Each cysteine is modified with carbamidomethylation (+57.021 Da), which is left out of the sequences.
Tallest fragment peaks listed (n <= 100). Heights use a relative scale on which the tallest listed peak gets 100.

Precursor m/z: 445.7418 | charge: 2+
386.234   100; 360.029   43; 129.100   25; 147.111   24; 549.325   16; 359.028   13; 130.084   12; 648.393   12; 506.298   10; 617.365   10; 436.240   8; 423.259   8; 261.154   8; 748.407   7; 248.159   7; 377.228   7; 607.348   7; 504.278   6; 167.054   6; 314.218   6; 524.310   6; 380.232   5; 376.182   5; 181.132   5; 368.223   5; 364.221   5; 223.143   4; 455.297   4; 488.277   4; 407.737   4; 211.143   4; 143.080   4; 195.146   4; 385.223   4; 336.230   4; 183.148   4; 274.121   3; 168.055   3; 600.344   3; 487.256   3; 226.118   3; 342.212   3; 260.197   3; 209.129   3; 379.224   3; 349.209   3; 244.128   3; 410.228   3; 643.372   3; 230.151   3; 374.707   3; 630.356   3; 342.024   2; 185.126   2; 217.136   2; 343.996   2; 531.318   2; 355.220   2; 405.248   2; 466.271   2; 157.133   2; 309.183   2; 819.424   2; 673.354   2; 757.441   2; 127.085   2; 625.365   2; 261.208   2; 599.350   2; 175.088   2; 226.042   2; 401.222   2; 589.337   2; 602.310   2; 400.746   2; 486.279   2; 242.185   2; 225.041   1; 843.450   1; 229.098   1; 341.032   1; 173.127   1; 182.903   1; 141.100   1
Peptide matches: {"AAMLKDNK": "almost certain, 99%"}
PTMs: none; Elemental formula: C37H67N11O12S; Calculated monoisotopic mass: 889.4691 Da; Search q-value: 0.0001; From protein: Short-chain specific acyl-CoA dehydrogenase, mitochondrial (Acads, Q07417); Location: 331-338; Measured neutral mass: 889.469 Da; Residues the ladder does not order: none
Peak labels: 129.100 [y1-H2O]; 130.084 [y1-NH3]; 143.080 [b2]; 147.111 [y1]; 244.128 [y2-NH3]; 261.154 [y2]; 274.121 [b3]; 309.183 [y5^2]; 374.707 [y6^2]; 376.182 [y3]; 401.222 [y7-H2O^2]; 410.228 [y7^2]; 487.256 [y4-NH3]; 504.278 [y4]; 599.350 [y5-H2O]; 600.344 [y5-NH3]; 617.365 [y5]; 748.407 [y6]; 819.424 [y7]

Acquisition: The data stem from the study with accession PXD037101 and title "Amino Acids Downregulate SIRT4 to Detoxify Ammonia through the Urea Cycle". The specimen is from Mus musculus. Recorded for this sample: material: liver; extract: carbamyl-lysine peptide immunoenrichment. Enzyme used for proteolysis: trypsin. Peptides were fragmented with HCD and the spectra were recorded on Orbitrap Fusion Lumos.